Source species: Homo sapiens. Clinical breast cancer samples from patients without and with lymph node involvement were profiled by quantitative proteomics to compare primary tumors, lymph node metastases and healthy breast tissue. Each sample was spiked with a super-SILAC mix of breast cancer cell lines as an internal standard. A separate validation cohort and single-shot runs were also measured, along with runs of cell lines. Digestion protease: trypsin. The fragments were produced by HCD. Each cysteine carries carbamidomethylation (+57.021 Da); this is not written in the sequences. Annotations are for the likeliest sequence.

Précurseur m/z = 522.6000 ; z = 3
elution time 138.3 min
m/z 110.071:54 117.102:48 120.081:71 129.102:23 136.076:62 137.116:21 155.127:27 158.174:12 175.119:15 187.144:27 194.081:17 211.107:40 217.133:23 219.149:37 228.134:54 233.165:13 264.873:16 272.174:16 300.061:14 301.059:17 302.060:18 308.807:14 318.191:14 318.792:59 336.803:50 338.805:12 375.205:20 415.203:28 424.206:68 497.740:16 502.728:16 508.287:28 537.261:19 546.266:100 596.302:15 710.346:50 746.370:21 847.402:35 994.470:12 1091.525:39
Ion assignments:
110.071 → imm. H
120.081 → imm. F
136.076 → imm. Y
175.119 → y1
211.107 → b2-NH3
228.134 → b2
375.205 → b3
415.203 → y7-H2O^2
424.206 → y7^2
497.740 → y8^2
508.287 → y4
537.261 → y9-H2O^2
546.266 → y9^2
710.346 → y6
847.402 → y7
994.470 → y8
1091.525 → y9
First choice: VQFVPFHSDLGYR selected as M+1 90%
Mods: none; Molecular formula: C74H105N19O19; Calculated mass: 1563.7834 Da; Intensity explained: 57%; Bond coverage: 8 of 12; Protein: Lysophosphatidylserine lipase ABHD12 (ABHD12, Q8N2K0); Protein's organism: Homo sapiens; Neutral mass: 1564.778 Da (M+1 peak); Stretches of unproven order: V1-Q2, S8-D9, L10-Y12